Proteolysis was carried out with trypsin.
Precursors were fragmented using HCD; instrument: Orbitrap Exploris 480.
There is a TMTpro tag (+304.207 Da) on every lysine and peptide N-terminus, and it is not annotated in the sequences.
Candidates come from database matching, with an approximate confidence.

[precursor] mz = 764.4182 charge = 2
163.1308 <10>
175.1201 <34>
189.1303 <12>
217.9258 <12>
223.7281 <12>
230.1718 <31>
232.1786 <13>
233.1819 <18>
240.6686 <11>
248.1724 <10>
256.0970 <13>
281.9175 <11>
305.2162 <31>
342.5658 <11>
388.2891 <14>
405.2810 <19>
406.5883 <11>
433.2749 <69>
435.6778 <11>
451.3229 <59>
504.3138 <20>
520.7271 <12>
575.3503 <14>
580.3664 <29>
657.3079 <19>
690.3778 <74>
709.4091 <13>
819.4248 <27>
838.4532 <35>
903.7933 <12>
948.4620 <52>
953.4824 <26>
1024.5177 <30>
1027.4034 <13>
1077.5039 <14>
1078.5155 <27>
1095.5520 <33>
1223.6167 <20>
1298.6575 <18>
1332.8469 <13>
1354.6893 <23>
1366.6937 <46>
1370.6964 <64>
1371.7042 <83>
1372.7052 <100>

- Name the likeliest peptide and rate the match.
  1) QAADEEEK	secure

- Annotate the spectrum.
  cleaved tag at 305.2162, a1 at 405.2810, b1 at 433.2749, y1 at 451.3229, b2 at 504.3138, b3 at 575.3503, y2 at 580.3664, b4 at 690.3778, y3 at 709.4091, b5 at 819.4248, y4 at 838.4532, b6 at 948.4620, y5 at 953.4824, y6 at 1024.5177, b7 at 1077.5039, y7 at 1095.5520